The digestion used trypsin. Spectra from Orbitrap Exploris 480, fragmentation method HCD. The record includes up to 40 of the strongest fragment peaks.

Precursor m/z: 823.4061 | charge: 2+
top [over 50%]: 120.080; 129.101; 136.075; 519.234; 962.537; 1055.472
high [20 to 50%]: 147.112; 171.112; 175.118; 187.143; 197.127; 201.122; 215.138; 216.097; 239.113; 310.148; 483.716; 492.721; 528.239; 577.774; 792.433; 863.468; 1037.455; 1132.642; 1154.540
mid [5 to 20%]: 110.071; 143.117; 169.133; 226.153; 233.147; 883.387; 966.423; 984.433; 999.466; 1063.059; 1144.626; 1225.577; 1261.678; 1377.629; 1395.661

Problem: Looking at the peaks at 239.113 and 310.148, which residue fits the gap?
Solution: That is a gap of 71.035, so it matches alanine (A) (residue mass 71.037).

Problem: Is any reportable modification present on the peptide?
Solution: No, nothing to report.

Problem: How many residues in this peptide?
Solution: It contains 16 residues.

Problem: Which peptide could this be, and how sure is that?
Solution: THAPVDFDTAVASTIT
Estimated probability: 99%
Also possible: none found

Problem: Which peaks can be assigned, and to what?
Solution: y2 = 233.147, b2 = 239.113, b3 = 310.148, b8 = 883.387, b9 = 984.433, b9^2 = 492.721, b10 = 1055.472, b10^2 = 528.239, b11 = 1154.540, b11^2 = 577.774, b12 = 1225.577, y2-18 = 215.138, b9-18 = 966.423, b9-18^2 = 483.716, b10-18 = 1037.455, b10-18^2 = 519.234, internal AV-28 = 143.117, internal PV-28 = 169.133, internal AV = 171.112, internal PV = 197.127, imm H = 110.071, imm F = 120.080

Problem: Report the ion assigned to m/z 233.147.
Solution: At m/z 233.147 the ion is y2, which denotes the last 2 residues (IT), charge 1+.

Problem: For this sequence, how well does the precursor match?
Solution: Since the calculated m/z is 823.4070, the error works out to -1.1 ppm.

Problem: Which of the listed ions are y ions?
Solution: y2.